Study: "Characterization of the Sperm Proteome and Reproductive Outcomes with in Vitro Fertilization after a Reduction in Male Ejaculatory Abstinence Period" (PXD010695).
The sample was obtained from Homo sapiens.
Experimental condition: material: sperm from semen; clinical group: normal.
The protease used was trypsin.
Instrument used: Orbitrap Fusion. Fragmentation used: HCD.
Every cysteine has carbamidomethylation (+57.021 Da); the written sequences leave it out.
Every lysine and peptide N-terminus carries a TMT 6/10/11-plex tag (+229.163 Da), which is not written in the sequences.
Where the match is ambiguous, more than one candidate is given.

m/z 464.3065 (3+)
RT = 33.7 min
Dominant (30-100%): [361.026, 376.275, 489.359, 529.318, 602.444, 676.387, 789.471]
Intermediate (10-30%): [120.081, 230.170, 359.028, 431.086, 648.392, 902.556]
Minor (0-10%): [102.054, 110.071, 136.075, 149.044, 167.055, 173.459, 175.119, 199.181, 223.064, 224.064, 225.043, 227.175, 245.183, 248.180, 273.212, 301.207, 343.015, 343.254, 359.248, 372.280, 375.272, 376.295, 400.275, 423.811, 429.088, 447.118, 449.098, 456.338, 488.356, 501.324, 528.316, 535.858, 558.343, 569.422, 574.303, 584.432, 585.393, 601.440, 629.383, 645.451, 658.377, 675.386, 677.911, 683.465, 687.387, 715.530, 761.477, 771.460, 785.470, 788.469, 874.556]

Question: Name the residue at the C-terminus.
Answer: Lysine, symbol K.

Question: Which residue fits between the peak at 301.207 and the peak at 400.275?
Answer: It works out to 99.068, which fits valine (V) (residue mass 99.068).

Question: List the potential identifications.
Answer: AVEFLLIK
Match confidence: 99%

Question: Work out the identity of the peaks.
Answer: y1 = 376.275 | y2 = 489.359 | y2^2 = 245.183 | y3 = 602.444 | y4 = 715.530 | b1 = 301.207 | b2 = 400.275 | b3 = 529.318 | b4 = 676.387 | b5 = 789.471 | b6 = 902.556 | y1-NH3 = 359.248 | y3-H2O = 584.432 | b4-H2O = 658.377 | b5-H2O = 771.460 | a1 = 273.212 | a2 = 372.280 | a3 = 501.324 | a4 = 648.392 | a5 = 761.477 | a6 = 874.556 | int LL-CO = 199.181 | int LL = 227.175 | E immonium = 102.054 | F immonium = 120.081 | intact tag = 230.170